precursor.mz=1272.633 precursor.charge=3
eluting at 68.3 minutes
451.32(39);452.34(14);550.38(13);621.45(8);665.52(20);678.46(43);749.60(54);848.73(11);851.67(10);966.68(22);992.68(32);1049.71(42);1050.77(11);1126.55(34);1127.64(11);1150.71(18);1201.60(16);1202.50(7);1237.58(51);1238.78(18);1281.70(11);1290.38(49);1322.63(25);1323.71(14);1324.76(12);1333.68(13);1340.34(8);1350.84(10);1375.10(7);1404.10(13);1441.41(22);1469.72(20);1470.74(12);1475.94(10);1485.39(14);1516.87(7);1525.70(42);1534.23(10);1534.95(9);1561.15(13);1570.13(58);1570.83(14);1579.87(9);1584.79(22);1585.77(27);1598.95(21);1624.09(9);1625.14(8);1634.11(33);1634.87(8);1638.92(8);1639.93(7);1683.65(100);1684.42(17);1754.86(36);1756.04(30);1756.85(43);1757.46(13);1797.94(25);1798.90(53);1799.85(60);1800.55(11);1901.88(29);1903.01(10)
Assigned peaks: {"451.32": "y1", "550.38": "y2", "621.45": "y3", "678.46": "y4", "749.60": "y5", "992.68": "y8", "1049.71": "y9", "1150.71": "y10", "1237.58": "y11", "1350.84": "y12", "1638.92": "y14", "665.52": "b3", "1126.55": "b7", "1322.63": "b9", "1469.72": "b10", "1584.79": "b11", "1754.86": "b13", "1901.88": "b14", "1290.38": "b19++", "1333.68": "b20++", "1441.41": "b23++", "1534.23": "b25++", "1570.13": "b26++", "1634.11": "b28++", "1683.65": "b29++", "1375.10": "b21-H2O++", "1475.94": "b24-H2O++", "1050.77": "y9 13C", "1127.64": "b7 13C", "1323.71": "b9 13C", "1470.74": "b10 13C", "1585.77": "b11 13C", "1639.93": "y14 13C", "1756.04": "b13 13C", "1903.01": "b14 13C"}
Peptide call: [+304.2054]-FNVGEDC[+57.0215]PVFDGLFEFC[+57.0215]QLSTGGSVAGAVK[+304.2054] (0.99)
Formula: C156[13C]14H259N41[15N]2O52S2
Theoretical neutral mass: 3814.8796 Da
Matched intensity: 64%
Backbone bonds with an ion: 19 of 29
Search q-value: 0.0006
Source protein: histone deacetylase (Hdac2, B1WBY8)
Measured neutral mass: 3814.877 Da
Stretches of unproven order: F1-V3, G4-C7, P8-V9, G12-L13, E15-F16, C17-Q18, S24-V25

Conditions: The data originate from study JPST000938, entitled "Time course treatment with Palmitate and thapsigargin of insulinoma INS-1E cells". Sample species: Rattus rattus. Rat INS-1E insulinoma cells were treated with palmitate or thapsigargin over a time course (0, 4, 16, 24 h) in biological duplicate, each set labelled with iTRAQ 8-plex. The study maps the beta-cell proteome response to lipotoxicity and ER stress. The sample: material: INS-1E insulinoma cells; strain: INS-1E. The digest was prepared with trypsin. Acquisition: CID on LTQ Orbitrap Velos. The fragment scans are low resolution (about ±0.5 m/z).